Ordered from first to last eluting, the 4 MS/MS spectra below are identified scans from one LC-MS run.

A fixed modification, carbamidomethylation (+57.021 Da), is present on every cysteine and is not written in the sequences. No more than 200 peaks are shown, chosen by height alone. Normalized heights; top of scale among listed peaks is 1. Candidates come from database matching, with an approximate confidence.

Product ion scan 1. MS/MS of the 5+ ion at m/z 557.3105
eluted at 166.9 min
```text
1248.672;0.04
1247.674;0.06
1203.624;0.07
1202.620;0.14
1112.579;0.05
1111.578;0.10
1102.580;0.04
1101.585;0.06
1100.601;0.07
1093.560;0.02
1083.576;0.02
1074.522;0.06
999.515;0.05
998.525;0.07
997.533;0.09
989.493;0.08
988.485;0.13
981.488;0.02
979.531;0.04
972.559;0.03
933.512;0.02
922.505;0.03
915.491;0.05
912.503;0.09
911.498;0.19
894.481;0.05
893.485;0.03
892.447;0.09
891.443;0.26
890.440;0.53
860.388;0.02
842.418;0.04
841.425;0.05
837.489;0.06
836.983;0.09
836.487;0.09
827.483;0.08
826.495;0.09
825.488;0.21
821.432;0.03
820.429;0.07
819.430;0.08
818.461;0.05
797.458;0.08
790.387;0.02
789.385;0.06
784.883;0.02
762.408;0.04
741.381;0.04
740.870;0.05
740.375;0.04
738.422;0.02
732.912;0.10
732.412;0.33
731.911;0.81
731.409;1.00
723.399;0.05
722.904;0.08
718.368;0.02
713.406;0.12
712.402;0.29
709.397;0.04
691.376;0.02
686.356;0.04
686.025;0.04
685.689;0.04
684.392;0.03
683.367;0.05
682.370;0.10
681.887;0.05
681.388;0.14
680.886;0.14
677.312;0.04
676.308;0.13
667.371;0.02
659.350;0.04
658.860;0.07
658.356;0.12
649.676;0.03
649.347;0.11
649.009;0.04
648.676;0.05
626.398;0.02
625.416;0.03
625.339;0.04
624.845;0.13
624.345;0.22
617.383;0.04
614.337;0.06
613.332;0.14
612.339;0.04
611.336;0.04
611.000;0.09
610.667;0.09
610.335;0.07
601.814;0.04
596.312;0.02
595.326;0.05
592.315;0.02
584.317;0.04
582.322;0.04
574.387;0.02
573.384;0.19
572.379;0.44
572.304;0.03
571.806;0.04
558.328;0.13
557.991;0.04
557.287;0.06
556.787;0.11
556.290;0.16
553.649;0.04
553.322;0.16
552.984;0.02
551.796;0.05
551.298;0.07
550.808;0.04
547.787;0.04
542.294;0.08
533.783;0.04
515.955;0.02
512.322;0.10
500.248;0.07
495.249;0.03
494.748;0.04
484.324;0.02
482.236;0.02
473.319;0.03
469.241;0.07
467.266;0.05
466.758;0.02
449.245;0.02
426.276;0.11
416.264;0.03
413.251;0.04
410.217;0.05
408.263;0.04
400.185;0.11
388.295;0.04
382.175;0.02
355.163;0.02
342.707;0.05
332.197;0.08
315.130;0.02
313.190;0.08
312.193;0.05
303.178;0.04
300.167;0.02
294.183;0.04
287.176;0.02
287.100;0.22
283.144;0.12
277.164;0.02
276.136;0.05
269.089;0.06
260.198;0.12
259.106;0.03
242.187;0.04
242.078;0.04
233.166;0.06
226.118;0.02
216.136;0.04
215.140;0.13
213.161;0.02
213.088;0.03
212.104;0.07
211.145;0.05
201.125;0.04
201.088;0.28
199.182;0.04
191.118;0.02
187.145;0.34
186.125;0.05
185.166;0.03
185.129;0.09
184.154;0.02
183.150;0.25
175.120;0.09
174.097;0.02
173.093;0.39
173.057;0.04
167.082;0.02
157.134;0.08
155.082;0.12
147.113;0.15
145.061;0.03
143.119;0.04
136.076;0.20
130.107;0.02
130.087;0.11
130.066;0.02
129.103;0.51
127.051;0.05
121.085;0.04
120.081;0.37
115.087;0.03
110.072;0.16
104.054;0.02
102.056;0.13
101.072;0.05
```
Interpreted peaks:
- 147.11: y1
- 260.20: y2
- 388.30: y3
- 572.38: y5
- 972.56: y8
- 1100.60: y9
- 550.81: y9^2
- 1247.67: y10
- 624.35: y10^2
- 680.89: y11^2
- 731.41: y12^2
- 836.49: y14^2
- 979.53: y17^2
- 201.09: b2
- 315.13: b3
- 500.25: b5
- 613.33: b6
- 712.40: b7
- 825.49: b8
- 413.25: b8^2
- 997.53: b10
- 1111.58: b11
- 129.10: y1-18
- 130.09: y1-17
- 242.19: y2-18
- 1083.58: y9-17
- 542.29: y9-17^2
- 722.90: y12-17^2
- 482.24: b5-18
- 595.33: b6-18
- 596.31: b6-17
- 922.51: b9-18
- 1093.56: b11-18
- 173.09: a2
- 145.06: int N[Deamidated]G-28
- 173.06: int N[Deamidated]G
- 183.15: int PI-28
- 185.17: int LV-28
- 186.13: int GK
- 187.15: int IT-28
- 211.15: int PI
- 212.10: int NP
- 213.09: int DP
- 213.16: int LV
- 215.14: int IT
- 216.14: int SK
- 276.14: int FQ
- 287.10: int N[Deamidated]GN
- 294.18: int PIT-18
- 300.17: int NGK
- 312.19: int PIT
- 313.19: int PSK
- 400.19: int IN[Deamidated]GN
- 426.28: int PSKI
- 101.07: imm. Q
- 102.06: imm. E
- 120.08: imm. F
- 121.09: imm. F 13C
- 130.11: y1-18 13C
- 174.10: a2 13C
- 184.15: int PI-28 13C
- 573.38: y5 13C
- 574.39: y5 13C2
- 614.34: b6 13C
- 624.85: y10^2 13C
- 681.39: y11^2 13C
- 681.89: y11^2 13C2
- 713.41: b7 13C
- 731.91: y12^2 13C
- 732.41: y12^2 13C2
- 732.91: y12^2 13C3
- 826.50: b8 13C
- 836.98: y14^2 13C
- 837.49: y14^2 13C2
- 1112.58: b11 13C
- 1248.67: y10 13C
Peptide: AENGKLVIN[Deamidated]GNPITIFQERDPSKIK
Confidence: 95%
Calculated mass: 2781.5025 Da
From protein: Glyceraldehyde-3-phosphate dehydrogenase (GAPDH, P04406)
Protein positions: 62-86
Residues whose order the peaks leave open: A1-E2, G4-K5, N9-G10, P12-I13, E18-D20, P21-S22

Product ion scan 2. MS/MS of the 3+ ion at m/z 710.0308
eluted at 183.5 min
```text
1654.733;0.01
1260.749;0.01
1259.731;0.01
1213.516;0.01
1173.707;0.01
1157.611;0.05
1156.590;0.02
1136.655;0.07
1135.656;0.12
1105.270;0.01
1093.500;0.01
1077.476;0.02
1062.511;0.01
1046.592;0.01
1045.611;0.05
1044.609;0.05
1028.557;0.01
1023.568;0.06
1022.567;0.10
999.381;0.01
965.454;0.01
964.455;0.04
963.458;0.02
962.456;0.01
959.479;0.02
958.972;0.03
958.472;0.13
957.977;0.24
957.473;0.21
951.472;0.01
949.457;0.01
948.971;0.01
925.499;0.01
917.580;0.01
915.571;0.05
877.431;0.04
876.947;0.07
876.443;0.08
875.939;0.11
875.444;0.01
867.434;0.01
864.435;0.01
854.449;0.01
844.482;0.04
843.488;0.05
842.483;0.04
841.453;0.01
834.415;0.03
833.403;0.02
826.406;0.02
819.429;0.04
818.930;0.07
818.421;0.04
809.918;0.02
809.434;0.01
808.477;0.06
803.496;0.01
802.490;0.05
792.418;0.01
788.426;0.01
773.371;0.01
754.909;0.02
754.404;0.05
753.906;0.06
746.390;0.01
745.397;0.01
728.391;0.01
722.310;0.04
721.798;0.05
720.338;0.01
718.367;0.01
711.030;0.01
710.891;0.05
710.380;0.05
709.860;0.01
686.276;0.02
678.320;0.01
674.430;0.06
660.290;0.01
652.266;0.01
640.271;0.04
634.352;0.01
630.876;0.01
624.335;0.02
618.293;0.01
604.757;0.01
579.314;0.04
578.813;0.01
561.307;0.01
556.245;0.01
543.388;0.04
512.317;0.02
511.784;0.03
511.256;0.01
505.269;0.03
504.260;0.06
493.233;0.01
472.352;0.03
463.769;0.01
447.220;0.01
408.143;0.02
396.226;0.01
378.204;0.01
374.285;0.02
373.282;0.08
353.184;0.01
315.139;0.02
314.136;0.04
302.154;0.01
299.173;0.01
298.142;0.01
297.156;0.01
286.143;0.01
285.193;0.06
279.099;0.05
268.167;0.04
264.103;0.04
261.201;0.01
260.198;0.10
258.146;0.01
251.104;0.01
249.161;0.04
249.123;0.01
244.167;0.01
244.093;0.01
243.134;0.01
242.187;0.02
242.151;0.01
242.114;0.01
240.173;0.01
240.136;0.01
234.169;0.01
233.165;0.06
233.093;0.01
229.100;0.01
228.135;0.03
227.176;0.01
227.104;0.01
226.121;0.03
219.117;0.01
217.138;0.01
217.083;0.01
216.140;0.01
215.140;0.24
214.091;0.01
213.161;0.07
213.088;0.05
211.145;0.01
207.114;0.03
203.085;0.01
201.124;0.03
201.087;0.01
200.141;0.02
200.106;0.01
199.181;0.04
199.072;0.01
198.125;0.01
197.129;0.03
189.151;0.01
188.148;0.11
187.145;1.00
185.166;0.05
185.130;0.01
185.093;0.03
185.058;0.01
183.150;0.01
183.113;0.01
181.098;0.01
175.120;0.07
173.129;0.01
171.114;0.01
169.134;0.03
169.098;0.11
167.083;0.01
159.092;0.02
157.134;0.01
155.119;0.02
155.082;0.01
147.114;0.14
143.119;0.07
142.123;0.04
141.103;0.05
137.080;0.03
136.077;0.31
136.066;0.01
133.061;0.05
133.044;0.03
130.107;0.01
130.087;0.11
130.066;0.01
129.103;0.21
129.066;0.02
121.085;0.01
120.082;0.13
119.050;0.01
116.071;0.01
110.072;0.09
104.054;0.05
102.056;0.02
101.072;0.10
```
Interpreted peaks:
- 147.11: y1
- 260.20: y2
- 373.28: y3
- 187.15: y3^2
- 472.35: y4
- 543.39: y5
- 674.43: y6
- 802.49: y7
- 915.57: y8
- 1044.61: y9
- 1259.73: y11
- 753.91: y13^2
- 818.42: y14^2
- 875.94: y15^2
- 957.47: y16^2
- 215.14: b2
- 378.20: b3
- 493.23: b4
- 1213.52: b10
- 129.10: y1-18
- 130.09: y1-17
- 242.19: y2-18
- 745.40: y13-17^2
- 809.92: y14-17^2
- 867.43: y15-17^2
- 948.97: y16-17^2
- 197.13: b2-18
- 143.12: int AV-28
- 171.11: int AV
- 185.17: int VL-28
- 199.07: int ES-18
- 199.18: int LL-28
- 203.09: int MA
- 213.16: int VL
- 217.08: int ES
- 227.18: int LL
- 240.14: int KE-18
- 242.15: int IQ
- 243.13: int EI
- 251.10: int YD-28
- 258.15: int KE
- 279.10: int YD
- 302.15: int MAV
- 408.14: int YDE
- 101.07: imm. Q
- 102.06: imm. E
- 104.05: imm. M
- 133.04: imm. C(cam)
- 136.08: imm. Y
- 130.11: y1-18 13C
- 137.08: imm. Y 13C
- 261.20: y2 13C
- 374.29: y3 13C
- 754.40: y13^2 13C
- 754.91: y13^2 13C2
- 803.50: y7 13C
- 818.93: y14^2 13C
- 819.43: y14^2 13C2
- 876.44: y15^2 13C
- 876.95: y15^2 13C2
- 957.98: y16^2 13C
- 958.47: y16^2 13C2
- 958.97: y16^2 13C3
- 1045.61: y9 13C
Peptide: TLYDESCSKEIQMAVLLK
Confidence: 99%
Calculated mass: 2127.0592 Da
From protein: Proteasome assembly chaperone 2 (PSMG2, Q969U7)
Protein positions: 189-206
Residues whose order the peaks leave open: T1-L2, S6-C7, S8-K9

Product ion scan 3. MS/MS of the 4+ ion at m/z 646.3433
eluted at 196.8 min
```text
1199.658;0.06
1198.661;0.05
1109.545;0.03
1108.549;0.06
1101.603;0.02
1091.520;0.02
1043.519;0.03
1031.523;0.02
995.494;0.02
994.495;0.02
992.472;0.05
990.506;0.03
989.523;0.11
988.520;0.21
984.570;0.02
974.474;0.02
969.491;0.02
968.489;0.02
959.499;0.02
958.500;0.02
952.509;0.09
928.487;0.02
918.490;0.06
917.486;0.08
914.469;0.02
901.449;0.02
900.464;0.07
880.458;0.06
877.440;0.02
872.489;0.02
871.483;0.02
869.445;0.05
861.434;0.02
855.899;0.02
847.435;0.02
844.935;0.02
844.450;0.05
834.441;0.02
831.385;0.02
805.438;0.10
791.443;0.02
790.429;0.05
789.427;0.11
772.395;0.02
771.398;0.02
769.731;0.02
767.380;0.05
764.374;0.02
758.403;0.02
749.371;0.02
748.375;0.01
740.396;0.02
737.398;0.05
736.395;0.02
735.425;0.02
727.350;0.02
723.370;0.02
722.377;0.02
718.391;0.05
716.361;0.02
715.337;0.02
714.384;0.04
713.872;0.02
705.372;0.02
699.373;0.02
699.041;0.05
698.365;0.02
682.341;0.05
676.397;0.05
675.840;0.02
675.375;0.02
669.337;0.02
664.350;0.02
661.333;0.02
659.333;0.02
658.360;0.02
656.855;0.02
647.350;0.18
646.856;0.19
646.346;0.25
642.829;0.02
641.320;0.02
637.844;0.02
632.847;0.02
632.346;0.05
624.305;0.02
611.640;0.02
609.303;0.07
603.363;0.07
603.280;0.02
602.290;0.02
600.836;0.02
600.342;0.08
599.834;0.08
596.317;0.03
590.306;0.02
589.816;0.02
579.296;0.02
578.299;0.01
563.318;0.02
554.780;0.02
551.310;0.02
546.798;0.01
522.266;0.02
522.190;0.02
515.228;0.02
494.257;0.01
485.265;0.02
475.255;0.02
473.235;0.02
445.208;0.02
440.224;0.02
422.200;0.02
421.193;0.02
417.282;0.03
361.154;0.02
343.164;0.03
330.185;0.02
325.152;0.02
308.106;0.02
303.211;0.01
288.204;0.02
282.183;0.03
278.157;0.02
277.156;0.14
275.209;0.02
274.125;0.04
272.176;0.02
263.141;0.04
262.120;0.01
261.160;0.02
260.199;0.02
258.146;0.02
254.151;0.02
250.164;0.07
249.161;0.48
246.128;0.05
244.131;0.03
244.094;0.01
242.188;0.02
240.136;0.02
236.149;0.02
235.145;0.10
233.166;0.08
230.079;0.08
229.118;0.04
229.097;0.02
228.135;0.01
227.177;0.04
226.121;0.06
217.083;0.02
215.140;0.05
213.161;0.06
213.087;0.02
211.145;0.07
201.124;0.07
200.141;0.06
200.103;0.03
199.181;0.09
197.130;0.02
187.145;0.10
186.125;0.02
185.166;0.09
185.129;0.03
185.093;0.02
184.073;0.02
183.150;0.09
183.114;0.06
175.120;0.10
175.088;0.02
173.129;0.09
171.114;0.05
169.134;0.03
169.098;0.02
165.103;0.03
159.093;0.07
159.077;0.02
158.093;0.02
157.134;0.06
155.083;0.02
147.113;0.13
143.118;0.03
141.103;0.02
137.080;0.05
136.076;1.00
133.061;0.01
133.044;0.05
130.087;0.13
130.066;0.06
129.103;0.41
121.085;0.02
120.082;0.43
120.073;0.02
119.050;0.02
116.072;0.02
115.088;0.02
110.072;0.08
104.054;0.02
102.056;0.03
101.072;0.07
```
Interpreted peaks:
- 147.11: y1
- 275.21: y2
- 417.28: y4
- 603.36: y5
- 718.39: y6
- 240.14: y6^3
- 789.43: y7
- 917.49: y8
- 988.52: y9
- 1101.60: y10
- 551.31: y10^2
- 1198.66: y11
- 599.83: y11^2
- 656.86: y12^2
- 713.87: y13^2
- 277.16: b2
- 440.22: b3
- 1043.52: b8
- 522.27: b8^2
- 990.51: b17^2
- 129.10: y1-18
- 130.09: y1-17
- 900.46: y8-17
- 705.37: y13-17^2
- 249.16: a2
- 646.35: prec^4
- 157.13: int LA-28
- 183.15: int PL-28
- 185.13: int LA
- 200.10: int AQ
- 200.14: int AK
- 211.15: int PL
- 228.14: int IN
- 233.17: int FI-28
- 235.15: int YV-28
- 244.13: int DK
- 261.16: int FI
- 262.12: int NF
- 263.14: int YV
- 282.18: int PLA
- 101.07: imm. Q
- 120.08: imm. F
- 136.08: imm. Y
- 159.09: imm. W
- 121.09: imm. F 13C
- 137.08: imm. Y 13C
- 236.15: int YV-28 13C
- 250.16: a2 13C
- 278.16: b2 13C
- 790.43: y7 13C
- 918.49: y8 13C
- 989.52: y9 13C
- 1199.66: y11 13C
Peptide: YLYVDKNFINNPLAQADWAAKK
Confidence: 99%
Calculated mass: 2581.3329 Da
From protein: Myosin-9 (MYH9, P35579)
Protein positions: 9-30
Residues whose order the peaks leave open: Y1-L2, V4-F8

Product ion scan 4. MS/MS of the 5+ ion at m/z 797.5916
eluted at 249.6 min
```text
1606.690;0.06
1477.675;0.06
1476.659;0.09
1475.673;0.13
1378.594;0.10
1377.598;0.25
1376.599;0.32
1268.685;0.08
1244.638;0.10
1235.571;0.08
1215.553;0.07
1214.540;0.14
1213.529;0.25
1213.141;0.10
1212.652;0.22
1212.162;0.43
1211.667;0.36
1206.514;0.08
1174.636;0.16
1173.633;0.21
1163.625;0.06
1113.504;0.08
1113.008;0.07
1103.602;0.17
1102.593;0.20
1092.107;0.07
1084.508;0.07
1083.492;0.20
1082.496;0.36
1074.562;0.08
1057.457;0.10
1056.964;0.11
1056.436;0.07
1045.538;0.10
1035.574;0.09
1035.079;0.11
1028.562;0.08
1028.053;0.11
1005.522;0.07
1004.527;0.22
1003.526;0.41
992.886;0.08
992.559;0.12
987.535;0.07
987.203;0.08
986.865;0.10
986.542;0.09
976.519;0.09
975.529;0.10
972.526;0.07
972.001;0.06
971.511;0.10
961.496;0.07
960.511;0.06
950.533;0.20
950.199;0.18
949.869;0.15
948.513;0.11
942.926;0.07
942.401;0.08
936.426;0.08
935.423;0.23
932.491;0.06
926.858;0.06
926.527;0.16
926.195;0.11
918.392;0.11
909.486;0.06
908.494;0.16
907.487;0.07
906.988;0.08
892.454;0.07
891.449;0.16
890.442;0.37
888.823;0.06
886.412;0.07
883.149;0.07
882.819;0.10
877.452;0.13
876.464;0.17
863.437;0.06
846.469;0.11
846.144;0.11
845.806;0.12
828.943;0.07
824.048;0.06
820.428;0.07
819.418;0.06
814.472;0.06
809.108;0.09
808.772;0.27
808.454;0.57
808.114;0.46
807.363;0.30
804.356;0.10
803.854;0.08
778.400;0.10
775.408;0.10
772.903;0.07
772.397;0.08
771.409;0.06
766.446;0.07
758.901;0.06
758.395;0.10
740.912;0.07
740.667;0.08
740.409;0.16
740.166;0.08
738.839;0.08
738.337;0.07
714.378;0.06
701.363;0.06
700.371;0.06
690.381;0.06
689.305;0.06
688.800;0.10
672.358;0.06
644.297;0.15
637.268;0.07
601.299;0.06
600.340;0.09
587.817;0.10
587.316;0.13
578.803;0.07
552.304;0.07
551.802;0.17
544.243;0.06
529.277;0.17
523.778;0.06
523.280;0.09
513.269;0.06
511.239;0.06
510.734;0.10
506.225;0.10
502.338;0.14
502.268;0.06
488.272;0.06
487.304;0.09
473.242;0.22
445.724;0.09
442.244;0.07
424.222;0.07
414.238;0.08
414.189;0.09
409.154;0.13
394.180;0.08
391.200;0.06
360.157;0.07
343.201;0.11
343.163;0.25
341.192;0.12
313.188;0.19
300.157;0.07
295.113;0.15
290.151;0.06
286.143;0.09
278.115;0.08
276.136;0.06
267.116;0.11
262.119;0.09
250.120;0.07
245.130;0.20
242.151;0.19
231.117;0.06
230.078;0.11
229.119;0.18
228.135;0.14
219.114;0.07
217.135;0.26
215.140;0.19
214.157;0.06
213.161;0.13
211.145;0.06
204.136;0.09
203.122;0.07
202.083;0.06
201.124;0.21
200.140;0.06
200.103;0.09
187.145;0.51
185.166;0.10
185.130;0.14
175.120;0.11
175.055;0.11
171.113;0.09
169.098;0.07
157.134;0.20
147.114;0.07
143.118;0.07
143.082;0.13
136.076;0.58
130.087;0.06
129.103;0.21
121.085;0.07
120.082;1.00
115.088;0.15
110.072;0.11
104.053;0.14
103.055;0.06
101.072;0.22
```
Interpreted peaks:
- 147.11: y1
- 204.14: y2
- 341.19: y3
- 442.24: y4
- 529.28: y5
- 644.30: y6
- 807.36: y7
- 935.42: y8
- 1082.50: y9
- 1213.53: y10
- 1376.60: y11
- 688.80: y11^2
- 1475.67: y12
- 738.34: y12^2
- 1606.69: y13
- 803.85: y13^2
- 942.40: y15^2
- 1113.01: y18^2
- 143.08: b2
- 290.15: b3
- 775.41: b8
- 890.44: b9
- 445.72: b9^2
- 1003.53: b10
- 502.27: b10^2
- 1102.59: b11
- 551.80: b11^2
- 1173.63: b12
- 587.32: b12^2
- 758.40: b15^2
- 129.10: y1-18
- 130.09: y1-17
- 918.39: y8-17
- 578.80: b12-17^2
- 1268.69: b13-18
- 115.09: a2
- 975.53: a10
- 343.16: int IND
- 343.20: int KVD
- 360.16: int DPF
- 391.20: int LNY
- 394.18: int YMV
- 409.15: int NYM
- 473.24: int DPFI
- 506.23: int DLNY
- 700.37: int PFIDLN
- 101.07: imm. Q
- 104.05: imm. M
- 110.07: imm. H
- 120.08: imm. F
- 136.08: imm. Y
- 121.09: imm. F 13C
- 552.30: b11^2 13C
- 587.82: b12^2 13C
- 689.31: y11^2 13C
- 738.84: y12^2 13C
- 758.90: b15^2 13C
- 804.36: y13^2 13C
- 891.45: b9 13C
- 892.45: b9 13C2
- 936.43: y8 13C
- 1004.53: b10 13C
- 1005.52: b10 13C2
- 1083.49: y9 13C
- 1103.60: b11 13C
- 1113.50: y18^2 13C
- 1174.64: b12 13C
- 1214.54: y10 13C
- 1215.55: y10 13C2
- 1377.60: y11 13C
- 1378.59: y11 13C2
Peptide: AAFNSGKVDIVAINDPFIDLNYMVYMFQYDSTHGK
Confidence: 99%
Calculated mass: 3982.8910 Da
From protein: Glyceraldehyde-3-phosphate dehydrogenase (GAPDH, P04406)
Protein positions: 21-55
Residues whose order the peaks leave open: N4-V8, I13-D15, P16-F17, I18-L20, N21-Y22

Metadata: The biological source of the sample is Homo sapiens. Recorded for this sample: material: cell line; strain: OVCA433. The peptides result from digestion with trypsin. Fragmentation was done with HCD.